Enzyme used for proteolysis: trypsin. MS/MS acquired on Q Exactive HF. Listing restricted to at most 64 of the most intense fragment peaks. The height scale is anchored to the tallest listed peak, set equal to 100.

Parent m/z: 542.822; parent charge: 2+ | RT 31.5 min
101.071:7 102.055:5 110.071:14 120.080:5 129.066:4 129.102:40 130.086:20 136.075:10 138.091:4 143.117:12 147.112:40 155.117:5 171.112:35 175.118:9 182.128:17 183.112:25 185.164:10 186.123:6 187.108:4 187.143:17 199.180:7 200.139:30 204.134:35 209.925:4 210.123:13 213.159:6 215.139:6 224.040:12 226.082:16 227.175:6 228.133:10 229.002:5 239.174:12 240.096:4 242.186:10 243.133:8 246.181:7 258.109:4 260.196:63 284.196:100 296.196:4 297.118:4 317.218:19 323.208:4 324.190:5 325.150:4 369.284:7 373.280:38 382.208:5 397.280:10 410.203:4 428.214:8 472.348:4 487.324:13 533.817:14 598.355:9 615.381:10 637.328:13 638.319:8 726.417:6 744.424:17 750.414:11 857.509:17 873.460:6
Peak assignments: y_1 = 147.11; y_2 = 204.13; y_3 = 317.22; y_5 = 487.32; y_6 = 615.38; y_7 = 744.42; y_8 = 857.51; b_2 = 228.13; y_1-H2O = 129.10; y_1-NH3 = 130.09; y_2-H2O = 186.12; y_2-NH3 = 187.11; y_6-NH3 = 598.36; y_7-H2O = 726.42; b_2-H2O = 210.12; b_3-H2O = 323.21; b_3-NH3 = 324.19; b_6-H2O = 637.33; b_6-NH3 = 638.32; b_7-H2O = 750.41; a_1 = 101.07; a_2 = 200.14; precursor-H2O++ = 533.82; int. GLI = 284.20; int. IEQG = 428.21; immonium E = 102.06
First choice: QVIEQGLIGK
Reliability: 99%
Could also be: -
PTMs: none | Theoretical neutral mass: 1083.6288 Da | Intensity explained: 52% | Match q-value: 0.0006 | Stretches of unproven order: Q1-V2, G6-L7